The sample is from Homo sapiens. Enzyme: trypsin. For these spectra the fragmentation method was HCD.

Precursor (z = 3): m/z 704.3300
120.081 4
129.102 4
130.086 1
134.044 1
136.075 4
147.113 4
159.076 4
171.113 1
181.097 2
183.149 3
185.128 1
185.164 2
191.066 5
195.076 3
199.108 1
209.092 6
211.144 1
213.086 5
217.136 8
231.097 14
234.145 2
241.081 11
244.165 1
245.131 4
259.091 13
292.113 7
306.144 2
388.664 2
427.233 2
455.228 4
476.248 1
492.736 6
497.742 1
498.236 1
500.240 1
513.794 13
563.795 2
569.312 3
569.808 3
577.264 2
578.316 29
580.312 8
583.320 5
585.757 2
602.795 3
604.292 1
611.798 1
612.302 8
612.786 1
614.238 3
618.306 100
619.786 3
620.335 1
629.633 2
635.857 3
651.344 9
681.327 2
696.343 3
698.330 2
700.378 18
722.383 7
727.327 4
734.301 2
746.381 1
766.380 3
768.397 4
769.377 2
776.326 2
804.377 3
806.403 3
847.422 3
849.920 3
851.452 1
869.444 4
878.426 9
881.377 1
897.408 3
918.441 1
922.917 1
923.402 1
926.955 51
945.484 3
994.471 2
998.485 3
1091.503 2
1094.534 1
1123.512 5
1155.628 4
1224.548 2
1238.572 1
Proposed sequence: Q[Deamidated]EPGSNEEIKEFAAGYNVK [90%]
Molecular formula: C92H139N23O34 | Calculated monoisotopic mass: 2109.9855 Da | Precursor error: -8.2 ppm | Explained intensity: 54% | Cleavages seen: 13 of 18 | Species: Homo sapiens | Precursor neutral mass: 2109.968 Da
Ion assignments: 618.306 y17(3+); 926.955 y17(2+); 231.097 a2; 259.091 b2; 241.081 b2-18; 651.344 y6; 878.426 y16(2+); 580.312 y5; 722.383 y7; 129.102 y1-18; 147.113 y1; 120.081 imm(F); 869.444 y8; 136.075 imm(Y); 614.238 b6; 998.485 y9; 849.920 y15(2+); 806.403 y14(2+); 698.330 parent-18(3+); 563.795 y10(2+); 1224.548 b11-18; 620.335 y11(2+); 130.086 y1-17; 918.441 y17-17(2+); 476.248 int(KEFA)